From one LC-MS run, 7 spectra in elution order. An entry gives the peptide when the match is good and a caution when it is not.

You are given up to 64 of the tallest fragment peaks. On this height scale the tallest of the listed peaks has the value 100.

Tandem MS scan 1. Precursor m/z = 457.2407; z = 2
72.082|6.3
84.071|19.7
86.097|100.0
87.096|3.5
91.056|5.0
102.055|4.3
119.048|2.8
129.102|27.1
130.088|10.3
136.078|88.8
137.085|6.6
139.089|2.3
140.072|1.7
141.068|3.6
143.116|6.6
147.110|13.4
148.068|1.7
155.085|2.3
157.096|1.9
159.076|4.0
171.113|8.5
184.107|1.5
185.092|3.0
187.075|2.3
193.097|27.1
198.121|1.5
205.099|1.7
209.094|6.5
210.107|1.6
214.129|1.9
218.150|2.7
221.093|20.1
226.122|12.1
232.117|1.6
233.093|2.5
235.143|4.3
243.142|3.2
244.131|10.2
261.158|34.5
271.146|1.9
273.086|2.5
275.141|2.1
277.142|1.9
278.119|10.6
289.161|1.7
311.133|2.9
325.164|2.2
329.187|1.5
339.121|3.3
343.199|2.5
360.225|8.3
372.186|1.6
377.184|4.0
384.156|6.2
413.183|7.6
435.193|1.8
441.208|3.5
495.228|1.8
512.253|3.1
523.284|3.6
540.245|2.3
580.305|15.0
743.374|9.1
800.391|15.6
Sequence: LGYGYVNK
Assignment confidence: 98%
Could also be: -
Theoretical neutral mass: 912.4705 Da
Mass error: -4.0 ppm
Bonds covered: 7 of 7
Protein match: Amine oxidase (LOC725007, A0A7M7IS24)
Measured neutral mass: 912.467 Da
Assignments:
imm. V: 72.082
imm. L/I: 86.097
y1-H2O: 129.102
y1-NH3: 130.088
imm. Y: 136.078
imm. Y isotope: 137.085
a2: 143.116
y1: 147.110
b2: 171.113
int GY-CO: 193.097
int GY: 221.093
y2-H2O: 243.142
y2-NH3: 244.131
y2: 261.158
y3-NH3: 343.199
y3: 360.225
y6 2+: 372.186
int YVN: 377.184
int YGY: 384.156
y4: 523.284
y5: 580.305
y6: 743.374
y7: 800.391

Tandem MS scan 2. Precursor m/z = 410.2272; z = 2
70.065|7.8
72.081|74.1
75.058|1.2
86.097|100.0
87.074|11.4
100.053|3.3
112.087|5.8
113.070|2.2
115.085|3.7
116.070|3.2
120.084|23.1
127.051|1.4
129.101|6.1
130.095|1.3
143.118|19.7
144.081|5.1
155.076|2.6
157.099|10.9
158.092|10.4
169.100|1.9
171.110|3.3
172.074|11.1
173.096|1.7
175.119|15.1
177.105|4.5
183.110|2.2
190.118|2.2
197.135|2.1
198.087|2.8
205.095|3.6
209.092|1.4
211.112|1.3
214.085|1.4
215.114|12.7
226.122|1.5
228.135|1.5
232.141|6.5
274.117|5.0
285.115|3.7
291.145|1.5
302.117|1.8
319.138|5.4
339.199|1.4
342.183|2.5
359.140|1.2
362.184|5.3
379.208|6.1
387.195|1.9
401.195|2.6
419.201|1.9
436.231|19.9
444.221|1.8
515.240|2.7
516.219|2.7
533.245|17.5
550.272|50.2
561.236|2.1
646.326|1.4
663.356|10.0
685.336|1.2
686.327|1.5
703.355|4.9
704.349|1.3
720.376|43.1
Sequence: unknown
Measured neutral mass: 818.440 Da

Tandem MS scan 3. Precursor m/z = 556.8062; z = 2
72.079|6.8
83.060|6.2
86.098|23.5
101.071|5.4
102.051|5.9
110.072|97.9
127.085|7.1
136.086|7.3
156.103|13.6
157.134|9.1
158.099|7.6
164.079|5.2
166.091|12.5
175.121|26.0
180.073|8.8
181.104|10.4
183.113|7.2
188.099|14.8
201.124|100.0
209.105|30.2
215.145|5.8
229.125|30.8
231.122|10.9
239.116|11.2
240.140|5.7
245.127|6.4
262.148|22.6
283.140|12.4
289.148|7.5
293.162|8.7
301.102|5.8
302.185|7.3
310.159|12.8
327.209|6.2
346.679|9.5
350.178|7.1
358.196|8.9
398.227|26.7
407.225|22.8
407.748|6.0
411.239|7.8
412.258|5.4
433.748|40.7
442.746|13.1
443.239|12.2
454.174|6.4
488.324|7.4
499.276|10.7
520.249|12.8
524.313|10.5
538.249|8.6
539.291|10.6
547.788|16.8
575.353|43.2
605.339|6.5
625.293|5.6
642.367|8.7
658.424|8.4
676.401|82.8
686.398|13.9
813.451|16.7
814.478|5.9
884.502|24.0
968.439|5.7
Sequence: not identified
Measured neutral mass: 1111.598 Da

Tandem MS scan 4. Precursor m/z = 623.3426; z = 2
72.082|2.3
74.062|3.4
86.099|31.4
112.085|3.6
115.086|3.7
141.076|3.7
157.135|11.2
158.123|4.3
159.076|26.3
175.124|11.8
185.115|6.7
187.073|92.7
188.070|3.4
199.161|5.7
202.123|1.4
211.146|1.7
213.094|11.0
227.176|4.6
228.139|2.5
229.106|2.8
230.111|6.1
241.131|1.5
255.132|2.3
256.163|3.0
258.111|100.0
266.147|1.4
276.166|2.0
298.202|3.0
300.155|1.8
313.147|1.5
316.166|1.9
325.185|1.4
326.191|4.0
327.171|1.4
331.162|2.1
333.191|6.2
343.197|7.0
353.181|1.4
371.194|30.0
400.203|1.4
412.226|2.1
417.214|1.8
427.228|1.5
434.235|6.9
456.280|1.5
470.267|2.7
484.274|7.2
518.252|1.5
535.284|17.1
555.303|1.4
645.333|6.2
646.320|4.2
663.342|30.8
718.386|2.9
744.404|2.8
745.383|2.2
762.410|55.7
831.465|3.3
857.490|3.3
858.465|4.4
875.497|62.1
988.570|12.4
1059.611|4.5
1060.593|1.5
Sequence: ADIAISRTATAR
Assignment confidence: 50%
Could also be: -
Measured neutral mass: 1244.671 Da
Assignments:
imm. T: 74.062
imm. L/I: 86.099
imm. R-NH3: 112.085
a2: 159.076
y1: 175.124
b2: 187.073
b3: 300.155
a4: 343.197
b4-H2O: 353.181
b4: 371.194
a5: 456.280
b5: 484.274
y7-H2O: 744.404
y7-NH3: 745.383
y7: 762.410
y8-H2O: 857.490
y8-NH3: 858.465
y8: 875.497
y10: 1059.611

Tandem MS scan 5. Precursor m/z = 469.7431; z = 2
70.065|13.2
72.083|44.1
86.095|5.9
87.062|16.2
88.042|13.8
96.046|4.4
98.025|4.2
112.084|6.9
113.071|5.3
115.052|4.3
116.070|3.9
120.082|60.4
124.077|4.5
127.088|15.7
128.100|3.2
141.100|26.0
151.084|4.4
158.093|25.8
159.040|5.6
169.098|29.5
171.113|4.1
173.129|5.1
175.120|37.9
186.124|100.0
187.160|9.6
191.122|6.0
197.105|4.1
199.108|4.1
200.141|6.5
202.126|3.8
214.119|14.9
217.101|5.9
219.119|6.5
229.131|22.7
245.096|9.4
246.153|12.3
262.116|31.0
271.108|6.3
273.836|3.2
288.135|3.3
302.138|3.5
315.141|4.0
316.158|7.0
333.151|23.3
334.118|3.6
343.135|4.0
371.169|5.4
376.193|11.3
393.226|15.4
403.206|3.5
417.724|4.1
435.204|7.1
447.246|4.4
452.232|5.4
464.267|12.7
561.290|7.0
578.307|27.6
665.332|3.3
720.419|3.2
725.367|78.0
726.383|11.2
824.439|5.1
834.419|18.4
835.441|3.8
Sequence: NVFNAFAR
Assignment confidence: 98%
Could also be: -
Theoretical neutral mass: 937.4770 Da
Mass error: -5.7 ppm
Bonds covered: 7 of 7
Protein match: Mitochondrial 2-oxoglutarate/malate carrier protein-like (LOC412424, A0A7M7GM89)
Measured neutral mass: 937.472 Da
Assignments:
imm. V: 72.083
imm. R-NH3: 112.084
imm. F: 120.082
y1-NH3: 158.093
y1: 175.120
a2: 186.124
b2: 214.119
y2-NH3: 229.131
y2: 246.153
int FN: 262.116
int FNA: 333.151
y3-NH3: 376.193
y3: 393.226
y4-NH3: 447.246
y4: 464.267
y5-NH3: 561.290
y5: 578.307
y6: 725.367
y7: 824.439

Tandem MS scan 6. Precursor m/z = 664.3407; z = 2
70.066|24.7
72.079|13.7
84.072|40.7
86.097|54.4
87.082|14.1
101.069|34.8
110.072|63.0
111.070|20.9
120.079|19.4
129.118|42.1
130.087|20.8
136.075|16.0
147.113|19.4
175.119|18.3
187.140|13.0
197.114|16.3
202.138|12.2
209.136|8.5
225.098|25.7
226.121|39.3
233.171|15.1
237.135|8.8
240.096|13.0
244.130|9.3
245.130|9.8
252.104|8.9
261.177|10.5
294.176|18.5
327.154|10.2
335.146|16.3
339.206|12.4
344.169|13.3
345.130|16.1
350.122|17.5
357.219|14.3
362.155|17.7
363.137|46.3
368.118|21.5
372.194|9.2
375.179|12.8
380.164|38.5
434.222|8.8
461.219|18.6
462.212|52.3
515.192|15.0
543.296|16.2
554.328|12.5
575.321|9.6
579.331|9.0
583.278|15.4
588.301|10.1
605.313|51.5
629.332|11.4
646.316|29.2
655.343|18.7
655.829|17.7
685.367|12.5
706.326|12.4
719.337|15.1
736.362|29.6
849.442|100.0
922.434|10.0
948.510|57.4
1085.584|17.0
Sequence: QNHVIMPFWR
Assignment confidence: 95%
Could also be: -
Theoretical neutral mass: 1326.6655 Da
Mass error: +1.0 ppm
Bonds covered: 6 of 9
Protein match: Uncharacterized protein LOC102654965 (102654965, A0A7M7IKL3)
Measured neutral mass: 1326.667 Da
Assignments:
imm. P: 70.066
imm. V: 72.079
imm. L/I: 86.097
a1: 101.069
imm. H: 110.072
imm. F: 120.079
y1: 175.119
int HV-CO: 209.136
b2-H2O: 225.098
int HV: 237.135
int IM: 245.130
int NH: 252.104
y2-NH3: 344.169
b3-H2O: 362.155
b3-NH3: 363.137
b3: 380.164
b4-H2O: 461.219
b4-NH3: 462.212
y8 2+: 543.296
y4-NH3: 588.301
y4: 605.313
precursor-H2O 2+: 655.343
precursor-NH3 2+: 655.829
b6-NH3: 706.326
y5-NH3: 719.337
y5: 736.362
y6: 849.442
y7: 948.510
y8: 1085.584

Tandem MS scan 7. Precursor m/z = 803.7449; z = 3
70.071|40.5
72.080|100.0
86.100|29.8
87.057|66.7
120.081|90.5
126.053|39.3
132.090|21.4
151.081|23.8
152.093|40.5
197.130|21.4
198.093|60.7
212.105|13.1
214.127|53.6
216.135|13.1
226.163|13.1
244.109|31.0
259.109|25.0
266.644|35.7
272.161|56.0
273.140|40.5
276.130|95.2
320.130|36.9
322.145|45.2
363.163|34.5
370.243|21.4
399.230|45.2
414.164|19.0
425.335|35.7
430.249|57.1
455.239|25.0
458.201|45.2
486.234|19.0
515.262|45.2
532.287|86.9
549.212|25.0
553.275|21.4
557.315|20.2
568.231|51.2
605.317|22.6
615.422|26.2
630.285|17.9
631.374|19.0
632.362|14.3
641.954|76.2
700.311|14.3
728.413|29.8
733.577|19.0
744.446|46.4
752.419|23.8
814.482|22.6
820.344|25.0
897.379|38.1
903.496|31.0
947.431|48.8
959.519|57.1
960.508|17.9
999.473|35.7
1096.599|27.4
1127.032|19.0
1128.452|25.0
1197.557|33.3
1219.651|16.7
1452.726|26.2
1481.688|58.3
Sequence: none found
Measured neutral mass: 2408.213 Da

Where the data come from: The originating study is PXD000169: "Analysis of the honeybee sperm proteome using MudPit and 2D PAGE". The sample analysed here came from Apis mellifera. Semen from mature males pooled, sperm pelleted by repeated centrifugation in Hayes solution; trypsin digestion; MudPIT: strong cation exchange then C18 reverse-phase HPLC on Agilent QTOF; 2D PAGE spots on C18 with Agilent ion trap. The sample: material: sperm; time: adult male, 2-3 weeks after emergence; method: MudPIT, strong cation exchange then C18, Agilent QTOF. Proteolysis: trypsin.